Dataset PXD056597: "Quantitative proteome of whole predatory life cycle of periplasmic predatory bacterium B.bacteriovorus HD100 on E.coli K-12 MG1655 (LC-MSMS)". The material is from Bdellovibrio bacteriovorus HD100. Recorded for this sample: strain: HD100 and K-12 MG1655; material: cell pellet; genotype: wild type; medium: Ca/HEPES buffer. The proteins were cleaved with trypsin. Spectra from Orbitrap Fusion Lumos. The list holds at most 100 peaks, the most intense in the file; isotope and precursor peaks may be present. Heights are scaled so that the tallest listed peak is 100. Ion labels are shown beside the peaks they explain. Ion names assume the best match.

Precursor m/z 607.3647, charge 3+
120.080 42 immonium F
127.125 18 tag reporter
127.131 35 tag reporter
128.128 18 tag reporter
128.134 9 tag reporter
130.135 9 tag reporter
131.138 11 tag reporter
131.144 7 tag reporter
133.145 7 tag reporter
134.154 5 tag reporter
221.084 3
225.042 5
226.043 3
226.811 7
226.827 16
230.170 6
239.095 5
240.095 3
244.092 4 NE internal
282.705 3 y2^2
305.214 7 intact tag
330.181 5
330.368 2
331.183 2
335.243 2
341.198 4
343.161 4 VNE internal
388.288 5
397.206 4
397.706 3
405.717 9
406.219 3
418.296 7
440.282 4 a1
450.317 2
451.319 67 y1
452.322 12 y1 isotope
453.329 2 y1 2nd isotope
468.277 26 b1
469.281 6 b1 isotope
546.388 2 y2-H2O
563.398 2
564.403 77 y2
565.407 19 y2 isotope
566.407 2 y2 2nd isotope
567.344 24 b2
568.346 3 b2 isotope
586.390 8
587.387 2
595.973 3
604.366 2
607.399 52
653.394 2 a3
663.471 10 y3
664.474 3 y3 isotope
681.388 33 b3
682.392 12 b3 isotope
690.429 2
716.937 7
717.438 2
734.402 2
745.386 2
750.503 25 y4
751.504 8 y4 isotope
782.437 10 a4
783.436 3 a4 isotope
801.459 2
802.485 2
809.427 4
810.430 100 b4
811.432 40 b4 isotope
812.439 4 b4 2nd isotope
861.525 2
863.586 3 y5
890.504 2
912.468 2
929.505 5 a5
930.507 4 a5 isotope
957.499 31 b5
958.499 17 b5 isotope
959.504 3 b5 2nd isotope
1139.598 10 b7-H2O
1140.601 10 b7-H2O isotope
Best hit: (tmtpro)-YVNEFISVLK(tmtpro) 65%; or (tmtpro)-YVNEFISVIK(tmtpro) 35%